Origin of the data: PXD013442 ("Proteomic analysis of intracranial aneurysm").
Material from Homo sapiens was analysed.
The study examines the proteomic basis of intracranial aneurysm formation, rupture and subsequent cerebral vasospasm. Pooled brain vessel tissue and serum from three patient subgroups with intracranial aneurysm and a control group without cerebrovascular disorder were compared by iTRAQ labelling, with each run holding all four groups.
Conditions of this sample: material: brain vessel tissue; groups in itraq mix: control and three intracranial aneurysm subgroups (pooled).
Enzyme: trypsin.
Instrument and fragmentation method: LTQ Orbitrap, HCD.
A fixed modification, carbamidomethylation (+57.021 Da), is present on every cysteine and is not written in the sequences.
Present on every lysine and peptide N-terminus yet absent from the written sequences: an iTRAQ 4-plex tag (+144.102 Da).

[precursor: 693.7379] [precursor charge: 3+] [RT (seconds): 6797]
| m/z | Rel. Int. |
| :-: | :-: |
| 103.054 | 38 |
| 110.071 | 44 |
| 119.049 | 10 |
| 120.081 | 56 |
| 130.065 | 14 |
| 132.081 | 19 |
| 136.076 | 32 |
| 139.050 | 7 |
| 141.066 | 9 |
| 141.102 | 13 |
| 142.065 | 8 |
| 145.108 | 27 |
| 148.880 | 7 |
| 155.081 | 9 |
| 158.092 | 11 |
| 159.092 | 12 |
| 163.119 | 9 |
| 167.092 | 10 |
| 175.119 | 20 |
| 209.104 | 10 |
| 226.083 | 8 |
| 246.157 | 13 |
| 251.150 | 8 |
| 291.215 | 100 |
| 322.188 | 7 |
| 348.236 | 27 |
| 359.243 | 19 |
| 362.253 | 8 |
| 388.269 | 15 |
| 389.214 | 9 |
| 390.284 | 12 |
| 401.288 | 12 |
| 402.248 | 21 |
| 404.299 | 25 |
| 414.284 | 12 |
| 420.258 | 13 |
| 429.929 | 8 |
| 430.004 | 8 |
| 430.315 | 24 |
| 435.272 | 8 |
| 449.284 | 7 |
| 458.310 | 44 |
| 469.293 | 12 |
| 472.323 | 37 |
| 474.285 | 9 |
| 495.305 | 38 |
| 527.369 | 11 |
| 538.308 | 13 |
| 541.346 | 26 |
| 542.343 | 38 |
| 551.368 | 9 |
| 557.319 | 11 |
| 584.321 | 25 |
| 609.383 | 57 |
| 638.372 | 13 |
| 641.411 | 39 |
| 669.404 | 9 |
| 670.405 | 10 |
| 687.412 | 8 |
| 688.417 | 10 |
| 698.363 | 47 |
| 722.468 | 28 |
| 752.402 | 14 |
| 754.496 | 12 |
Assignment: TLVTQNSGVEALIHAILR
Certainty: 0.99
Modified residues: only the fixed ones
Error: -2.5 ppm
Share of listed intensity explained: 32%
From protein: Junction plakoglobin (JUP, P14923)
Neutral mass: 2078.192 Da
Residues whose order the peaks leave open: T4-Q5, N6-L12
Interpreted peaks: 110.07 (imm(H)), 145.11 (whole tag), 158.09 (y1-NH3), 175.12 (y1), 246.16 (b1), 322.19 (int. IHA), 359.24 (b2), 401.29 (y3), 430.32 (a3), 435.27 (int. ALIH), 458.31 (b3), 472.32 (y4), 541.35 (b4-H2O), 609.38 (y5), 669.40 (b5-H2O), 687.41 (b5), 722.47 (y6)